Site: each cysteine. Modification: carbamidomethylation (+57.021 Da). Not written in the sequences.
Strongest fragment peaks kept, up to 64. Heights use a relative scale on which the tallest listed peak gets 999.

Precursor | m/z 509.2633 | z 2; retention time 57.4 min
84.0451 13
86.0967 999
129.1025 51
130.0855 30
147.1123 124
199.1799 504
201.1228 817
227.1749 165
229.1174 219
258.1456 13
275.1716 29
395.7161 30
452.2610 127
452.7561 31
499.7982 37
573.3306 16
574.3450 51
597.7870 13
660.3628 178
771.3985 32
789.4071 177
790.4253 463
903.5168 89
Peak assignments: 147.1123 (y(1) +K) | 275.1716 (y(2) +Q) | 573.3306 (y(5) +GQL) | 660.3628 (y(6) +S) | 789.4071 (y(7) +E) | 229.1174 (b(2) +DL) | 129.1025 (y(1)-H2O) | 130.0855 (y(1)-NH3) | 258.1456 (y(2)-NH3) | 771.3985 (y(7)-H2O) | 201.1228 (a(2)) | 84.0451 (imm E-H2O) | 86.0967 (imm L/I)
ID: DLESGQLQK
Certainty: 0.99
Modifications: none | Elemental formula: C42H72N12O17 | Calculated mass: 1016.5138 Da | Share of listed intensity explained: 64% | Backbone bonds with an ion: 5 of 8 | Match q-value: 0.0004 | Taxon: Pseudomonas putida | Precursor neutral mass: 1016.512 Da | Stretches of unproven order: D1-L2, G5-L7

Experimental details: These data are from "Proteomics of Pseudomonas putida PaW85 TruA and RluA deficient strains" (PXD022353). In terms of species, the sample is from Pseudomonas putida KT2440. Conditions of this sample: strain: PaW85 (KT2440 isogenic); material: whole cells; genotype: rluA deletion; medium: M9 glucose + casamino acids; time: mid-log phase. Proteolysis was carried out with trypsin. The experiment used LTQ Orbitrap XL as its mass spectrometer.